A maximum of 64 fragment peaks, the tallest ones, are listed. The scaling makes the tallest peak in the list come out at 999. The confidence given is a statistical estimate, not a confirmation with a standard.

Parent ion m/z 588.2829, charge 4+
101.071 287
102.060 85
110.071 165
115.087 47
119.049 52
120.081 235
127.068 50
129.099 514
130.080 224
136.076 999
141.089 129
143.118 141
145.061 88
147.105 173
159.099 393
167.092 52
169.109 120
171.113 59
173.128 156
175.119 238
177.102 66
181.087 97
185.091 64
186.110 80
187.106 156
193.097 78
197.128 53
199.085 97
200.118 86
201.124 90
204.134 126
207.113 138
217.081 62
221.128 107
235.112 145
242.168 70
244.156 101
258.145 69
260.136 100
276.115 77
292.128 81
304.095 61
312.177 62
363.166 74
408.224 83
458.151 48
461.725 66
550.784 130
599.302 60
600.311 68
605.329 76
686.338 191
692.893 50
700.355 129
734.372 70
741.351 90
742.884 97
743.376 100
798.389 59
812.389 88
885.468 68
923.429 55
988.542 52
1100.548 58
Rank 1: SGDSEVYQLGDVSQK[+57.0215]TTWHR [probable]
Modified residues: carbamidomethylation on K15; Calculated mass: 2349.0986 Da; Precursor mass error: +1.7 ppm; Share of listed intensity explained: 35%
Matched peaks: 136.076 -> immonium Y | 101.071 -> immonium Q | 175.119 -> y1 | 686.338 -> y11++ | 110.071 -> immonium H | 550.784 -> y8++ | 700.355 -> y5 | 742.884 -> y12++ | 145.061 -> b2 | 734.372 -> y12-NH3++ | 885.468 -> y6 | 600.311 -> y9++ | 312.177 -> y2 | 599.302 -> y4 | 798.389 -> y13-NH3++ | 1100.548 -> y8 | 458.151 -> b5-H2O

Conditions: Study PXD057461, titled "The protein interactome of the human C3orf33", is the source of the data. Organism: Homo sapiens. The sample: strain: U2OS; material: cells; genotype: stable expression of 3xFlag-tagged C3orf33; treatment: anti-Flag affinity purification; medium: DMEM high glucose with 10% FBS; extract: anti-Flag bead eluate (3xFlag peptide competition). The proteins were cleaved with trypsin. Source instrument: Q Exactive.